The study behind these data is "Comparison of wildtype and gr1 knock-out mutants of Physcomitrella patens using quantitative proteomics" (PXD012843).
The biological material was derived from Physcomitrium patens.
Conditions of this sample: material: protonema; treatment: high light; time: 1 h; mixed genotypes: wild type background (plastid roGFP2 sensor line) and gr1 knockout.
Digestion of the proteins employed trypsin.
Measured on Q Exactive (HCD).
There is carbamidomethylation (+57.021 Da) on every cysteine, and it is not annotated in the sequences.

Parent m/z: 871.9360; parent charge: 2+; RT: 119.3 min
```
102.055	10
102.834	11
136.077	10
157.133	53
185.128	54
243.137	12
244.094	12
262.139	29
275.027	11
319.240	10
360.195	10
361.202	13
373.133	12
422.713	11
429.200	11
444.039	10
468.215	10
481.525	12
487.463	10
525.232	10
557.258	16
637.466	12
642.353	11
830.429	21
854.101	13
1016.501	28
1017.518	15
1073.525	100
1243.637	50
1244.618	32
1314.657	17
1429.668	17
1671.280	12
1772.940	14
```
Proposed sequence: ALEDAGLGGENLNQVDK (confidence 99%)
Modifications: none
Formula: C72H119N21O29
Calculated mass: 1741.8483 Da
Precursor error: +5.3 ppm
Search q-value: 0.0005
Neutral mass: 1741.857 Da
Residues whose order the peaks leave open: A1-L2, G9-E10, N11-Q14, D16-K17
What each peak is:
```
102.055	10 E immonium
102.834	11 unassigned
136.077	10 unassigned
157.133	53 a2
185.128	54 b2
243.137	12 unassigned
244.094	12 int. EN
262.139	29 y2
275.027	11 unassigned
319.240	10 unassigned
360.195	10 unassigned
361.202	13 y3
373.133	12 int. EDAG
422.713	11 unassigned
429.200	11 b4
444.039	10 unassigned
468.215	10 unassigned
481.525	12 unassigned
487.463	10 unassigned
525.232	10 unassigned
557.258	16 b6
637.466	12 unassigned
642.353	11 unassigned
830.429	21 y7
854.101	13 unassigned
1016.501	28 y9
1017.518	15 unassigned
1073.525	100 y10
1243.637	50 y12
1244.618	32 unassigned
1314.657	17 y13
1429.668	17 y14
1671.280	12 unassigned
1772.940	14 unassigned
```